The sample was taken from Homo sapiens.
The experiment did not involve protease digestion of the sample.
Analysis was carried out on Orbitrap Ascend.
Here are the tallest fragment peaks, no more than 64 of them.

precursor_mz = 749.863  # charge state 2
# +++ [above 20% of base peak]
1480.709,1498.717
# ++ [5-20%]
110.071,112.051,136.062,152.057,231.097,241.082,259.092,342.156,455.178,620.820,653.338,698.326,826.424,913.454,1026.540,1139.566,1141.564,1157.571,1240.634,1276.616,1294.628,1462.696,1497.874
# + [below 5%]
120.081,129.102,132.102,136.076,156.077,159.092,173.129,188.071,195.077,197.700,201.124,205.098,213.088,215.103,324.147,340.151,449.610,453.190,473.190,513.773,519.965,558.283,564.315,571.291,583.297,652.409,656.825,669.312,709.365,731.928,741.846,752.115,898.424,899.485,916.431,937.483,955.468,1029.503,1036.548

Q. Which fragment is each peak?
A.
1498.717 precursor
342.156 y2
913.454 y7
1141.564 y9
1294.628 b11
110.071 immonium H
1157.571 b10
620.820 y10++
1276.616 b11-H2O
259.092 b2
1240.634 y10
1026.540 y8
455.178 b4-H2O
231.097 a2
826.424 y6
698.326 y5
1139.566 b10-H2O
241.082 b2-H2O
916.431 b8
201.124 int LS
571.291 y9++
473.190 b4
205.098 y1
215.103 int VD
340.151 b3-H2O
159.092 immonium W
898.424 b8-H2O
1029.503 b9
324.147 y2-H2O
513.773 y8++
583.297 y4
453.190 y3-NH3
173.129 int LS-CO

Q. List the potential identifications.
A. EEVDLSKDIQHW, 0.99